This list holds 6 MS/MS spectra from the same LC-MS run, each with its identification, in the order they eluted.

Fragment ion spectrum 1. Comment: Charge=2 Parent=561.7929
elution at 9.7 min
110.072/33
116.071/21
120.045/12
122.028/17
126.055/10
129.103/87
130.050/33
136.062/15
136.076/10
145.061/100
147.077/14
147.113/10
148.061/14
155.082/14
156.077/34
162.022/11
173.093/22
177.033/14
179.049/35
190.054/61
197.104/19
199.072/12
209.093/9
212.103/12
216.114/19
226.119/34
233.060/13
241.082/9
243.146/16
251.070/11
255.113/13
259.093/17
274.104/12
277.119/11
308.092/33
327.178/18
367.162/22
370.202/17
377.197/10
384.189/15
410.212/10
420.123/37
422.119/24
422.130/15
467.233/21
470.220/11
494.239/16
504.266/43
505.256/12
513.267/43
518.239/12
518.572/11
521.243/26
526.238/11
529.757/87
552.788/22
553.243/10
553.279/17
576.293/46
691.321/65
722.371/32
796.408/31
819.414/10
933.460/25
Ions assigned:
- y1, 116.071
- y2, 173.093
- y4, 384.189
- y9, 796.408
- b3, 327.178
- b8++, 370.202
- b11++, 504.266
- y2-H2O, 155.082
- y4-NH3, 367.162
- b8-NH3, 722.371
- b9-NH3++, 410.212
- b10-NH3, 933.460
- b10-NH3++, 467.233
- prec-H2O++, 552.788
- prec-NH3++, 553.279
Call: [+42.0106]-AGRGGAARPNGP, 90%
Calculated monoisotopic mass: 1121.5690 Da
Cleavages seen: 4 of 11

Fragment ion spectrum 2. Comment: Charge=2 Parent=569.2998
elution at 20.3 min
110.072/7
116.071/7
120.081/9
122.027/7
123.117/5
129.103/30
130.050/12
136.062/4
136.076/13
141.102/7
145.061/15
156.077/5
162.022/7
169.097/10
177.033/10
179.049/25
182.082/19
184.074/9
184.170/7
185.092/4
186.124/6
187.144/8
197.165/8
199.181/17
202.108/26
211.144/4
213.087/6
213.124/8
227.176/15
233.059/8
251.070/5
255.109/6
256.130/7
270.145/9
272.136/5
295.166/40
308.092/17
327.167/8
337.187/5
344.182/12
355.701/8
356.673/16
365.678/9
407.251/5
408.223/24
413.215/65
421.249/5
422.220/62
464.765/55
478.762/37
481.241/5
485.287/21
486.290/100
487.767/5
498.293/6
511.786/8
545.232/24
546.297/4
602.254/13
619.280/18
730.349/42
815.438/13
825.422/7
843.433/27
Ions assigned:
- y1, 182.082
- y2, 295.166
- y9++, 511.786
- b2, 272.136
- b5, 545.232
- b6, 602.254
- b7, 730.349
- b7++, 365.678
- b8, 843.433
- b8++, 422.220
- b9++, 478.762
- b2-NH3, 255.109
- b7-H2O++, 356.673
- b8-H2O, 825.422
- b8-H2O++, 413.215
- a8, 815.438
- Y immonium, 136.076
Call: DRTGDGKILY, 99%
Calculated monoisotopic mass: 1136.5826 Da
Cleavages seen: 7 of 9

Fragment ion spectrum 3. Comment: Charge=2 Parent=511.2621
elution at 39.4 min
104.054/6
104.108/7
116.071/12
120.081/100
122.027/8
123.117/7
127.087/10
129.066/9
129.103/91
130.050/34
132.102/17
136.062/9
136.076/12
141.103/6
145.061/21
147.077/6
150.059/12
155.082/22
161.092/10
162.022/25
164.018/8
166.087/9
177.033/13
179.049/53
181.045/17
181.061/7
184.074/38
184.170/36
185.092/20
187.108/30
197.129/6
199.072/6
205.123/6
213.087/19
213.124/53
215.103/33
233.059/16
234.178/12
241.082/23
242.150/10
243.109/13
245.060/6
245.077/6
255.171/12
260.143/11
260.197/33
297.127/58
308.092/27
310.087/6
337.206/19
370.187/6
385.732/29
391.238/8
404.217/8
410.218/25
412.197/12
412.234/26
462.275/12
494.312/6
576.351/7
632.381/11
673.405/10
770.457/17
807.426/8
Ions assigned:
- y1, 132.102
- y2, 260.197
- y3, 391.238
- y4, 462.275
- y6, 632.381
- b2, 129.066
- b3, 243.109
- M immonium, 104.054
Call: AGNM[+15.9949]GLAMKL, 90%
Calculated monoisotopic mass: 1020.5096 Da
Cleavages seen: 7 of 9

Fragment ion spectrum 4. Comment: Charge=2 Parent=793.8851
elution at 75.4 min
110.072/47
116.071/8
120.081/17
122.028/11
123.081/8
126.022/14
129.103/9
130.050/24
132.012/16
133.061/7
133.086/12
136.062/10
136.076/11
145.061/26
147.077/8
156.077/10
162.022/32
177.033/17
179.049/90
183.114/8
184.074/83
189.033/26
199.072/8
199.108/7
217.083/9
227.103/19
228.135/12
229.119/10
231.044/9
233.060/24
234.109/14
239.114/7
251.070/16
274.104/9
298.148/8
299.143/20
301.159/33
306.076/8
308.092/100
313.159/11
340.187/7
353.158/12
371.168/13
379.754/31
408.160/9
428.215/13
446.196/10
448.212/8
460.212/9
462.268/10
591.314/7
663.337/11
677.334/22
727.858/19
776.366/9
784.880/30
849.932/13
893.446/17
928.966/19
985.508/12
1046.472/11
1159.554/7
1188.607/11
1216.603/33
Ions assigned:
- y1, 133.061
- y2, 234.109
- y3, 371.168
- y9, 1046.472
- y10, 1159.554
- b3, 228.135
- b5, 428.215
- b12, 1216.603
- b13++, 677.334
- b14++, 727.858
- y2-NH3, 217.083
- y3-H2O, 353.158
- a12, 1188.607
- prec-H2O++, 784.880
- H immonium, 110.072
Call: GAVEAISDRTCIHTN, 90%
Calculated monoisotopic mass: 1585.7519 Da
Cleavages seen: 6 of 14

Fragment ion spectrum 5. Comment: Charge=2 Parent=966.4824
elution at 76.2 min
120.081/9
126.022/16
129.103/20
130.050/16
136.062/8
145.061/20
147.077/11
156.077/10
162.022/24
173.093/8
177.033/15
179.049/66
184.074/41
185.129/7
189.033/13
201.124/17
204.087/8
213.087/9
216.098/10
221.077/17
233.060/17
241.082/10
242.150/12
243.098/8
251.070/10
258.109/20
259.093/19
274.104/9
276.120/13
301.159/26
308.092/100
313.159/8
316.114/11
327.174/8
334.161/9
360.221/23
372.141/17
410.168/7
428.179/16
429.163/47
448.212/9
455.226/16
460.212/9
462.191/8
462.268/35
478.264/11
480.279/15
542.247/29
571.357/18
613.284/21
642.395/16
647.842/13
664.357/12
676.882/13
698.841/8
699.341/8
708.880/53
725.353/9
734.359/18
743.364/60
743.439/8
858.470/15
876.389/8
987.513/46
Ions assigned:
- y2, 221.077
- y3, 334.161
- b5, 571.357
- b6, 642.395
- b7, 743.439
- b8, 858.470
- b9, 987.513
- b14++, 743.364
- b13-H2O++, 698.841
- b14-H2O++, 734.359
- b13-H2O++ iso1, 699.341
Call: RVTTIATDEPDSQALISD, 90%
Calculated monoisotopic mass: 1930.9484 Da
Cleavages seen: 8 of 17

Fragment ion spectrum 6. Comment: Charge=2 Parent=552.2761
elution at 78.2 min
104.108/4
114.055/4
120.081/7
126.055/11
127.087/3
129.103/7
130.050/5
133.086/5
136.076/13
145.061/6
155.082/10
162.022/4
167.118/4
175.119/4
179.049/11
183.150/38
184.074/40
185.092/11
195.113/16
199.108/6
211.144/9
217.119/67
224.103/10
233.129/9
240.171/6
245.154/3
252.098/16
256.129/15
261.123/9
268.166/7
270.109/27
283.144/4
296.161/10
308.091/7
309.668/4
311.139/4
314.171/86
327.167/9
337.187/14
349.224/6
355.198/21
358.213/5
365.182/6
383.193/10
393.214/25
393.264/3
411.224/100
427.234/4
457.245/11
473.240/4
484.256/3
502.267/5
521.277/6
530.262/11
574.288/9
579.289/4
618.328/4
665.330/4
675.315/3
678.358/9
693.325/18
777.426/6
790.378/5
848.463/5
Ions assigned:
- y2, 217.119
- y3, 314.171
- y4, 411.224
- y5, 574.288
- b3, 270.109
- b4, 383.193
- b5, 530.262
- b6, 693.325
- b7, 790.378
- y2-H2O, 199.108
- y3-H2O, 296.161
- y4-H2O, 393.214
- b3-H2O, 252.098
- b4-H2O, 365.182
- b6-H2O, 675.315
- a2, 145.061
- a4, 355.198
- a5, 502.267
- a6, 665.330
- internal-GP-CO, 127.087
- internal-GP, 155.082
- internal-PP-CO, 167.118
- internal-PI-CO, 183.150
- internal-PP, 195.113
- internal-PI, 211.144
- internal-YP-CO, 233.129
- internal-YP, 261.123
- internal-GPI, 268.166
- internal-FY-CO, 283.144
- internal-FY, 311.139
- internal-PIF, 358.213
- internal-PIFY, 521.277
- internal-PIFYP, 618.328
- F immonium, 120.081
- Y immonium, 136.076
Call: DGPIFYPPPT, 99%
Calculated monoisotopic mass: 1102.5335 Da
Cleavages seen: 6 of 9

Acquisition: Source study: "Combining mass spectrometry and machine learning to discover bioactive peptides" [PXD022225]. In terms of species, the sample is from Mus musculus. Recorded for this sample: material: liver; strain: C57BL/KS; genotype: Lepr db/+; health: lean control; time: age 15 weeks. Peptides analyzed as is, no protease digest. Fragmentation | HCD.